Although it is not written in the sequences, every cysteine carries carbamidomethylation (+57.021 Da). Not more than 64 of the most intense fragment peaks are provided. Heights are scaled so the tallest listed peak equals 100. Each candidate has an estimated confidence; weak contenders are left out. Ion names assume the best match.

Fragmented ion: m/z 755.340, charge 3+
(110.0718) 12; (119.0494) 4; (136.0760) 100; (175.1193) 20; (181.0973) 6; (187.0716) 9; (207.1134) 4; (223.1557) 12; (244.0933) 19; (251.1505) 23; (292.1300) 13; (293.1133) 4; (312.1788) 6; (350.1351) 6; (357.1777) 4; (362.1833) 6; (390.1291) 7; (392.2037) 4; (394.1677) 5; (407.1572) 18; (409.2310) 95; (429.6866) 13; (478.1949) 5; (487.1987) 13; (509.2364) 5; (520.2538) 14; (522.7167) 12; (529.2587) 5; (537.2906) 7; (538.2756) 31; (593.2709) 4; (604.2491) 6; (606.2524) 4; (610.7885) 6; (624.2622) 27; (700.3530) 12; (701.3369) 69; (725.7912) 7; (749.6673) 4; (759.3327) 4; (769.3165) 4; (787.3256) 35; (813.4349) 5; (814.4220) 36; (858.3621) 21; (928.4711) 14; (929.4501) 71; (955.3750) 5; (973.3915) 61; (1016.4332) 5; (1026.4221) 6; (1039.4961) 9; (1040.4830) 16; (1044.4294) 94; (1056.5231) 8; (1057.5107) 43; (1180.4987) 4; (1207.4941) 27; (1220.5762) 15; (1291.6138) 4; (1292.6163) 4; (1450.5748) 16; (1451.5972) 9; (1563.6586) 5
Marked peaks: {"imm H": 110.07, "imm Y": 136.08, "y1": 175.12, "int AD": 187.07, "a2": 223.16, "int QD": 244.09, "b2": 251.15, "int YQ": 292.13, "int YQ(deam)": 293.11, "y2": 312.18, "int DYA": 350.14, "int QDL": 357.18, "b3-18": 362.18, "y3-17": 392.20, "b6^2": 394.17, "int YQD": 407.16, "y3": 409.23, "b7^2": 429.69, "b8-18^2": 478.19, "b8^2": 487.20, "b4": 509.24, "y8-18^2": 520.25, "b9^2": 522.72, "y8^2": 529.26, "y4": 538.28, "b10^2": 604.25, "b5-18": 606.25, "y9^2": 610.79, "b5": 624.26, "y5": 701.34, "b12^2": 725.79, "parent-17^3": 749.67, "a6": 759.33, "b6-18": 769.32, "b6": 787.33, "y6": 814.42, "b7": 858.36, "y7": 929.45, "b8-18": 955.38, "b8": 973.39, "a9": 1016.43, "b9-18": 1026.42, "y8-18": 1039.50, "y8-17": 1040.48, "b9": 1044.43, "y8": 1057.51, "b10": 1207.49, "y9": 1220.58, "y10": 1291.61, "y10 13C": 1292.62, "b12": 1450.57, "b13": 1563.66}
Putative peptide: HLEEDYADAYQDLYQ(deam)PHR (99%)
PTMs: deamidation on Q15 | Molecular formula: C100H138N26O35 | Calculated monoisotopic mass: 2262.9818 Da | Protein match: Voltage-dependent L-type calcium channel subunit beta-3 (CACNB3, P54284) | Organism: Homo sapiens | Precursor neutral mass: 2262.998 Da | Residues whose order the peaks leave open: H1-L2

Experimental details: Sample: Homo sapiens. Protease: trypsin. Fragmented by HCD.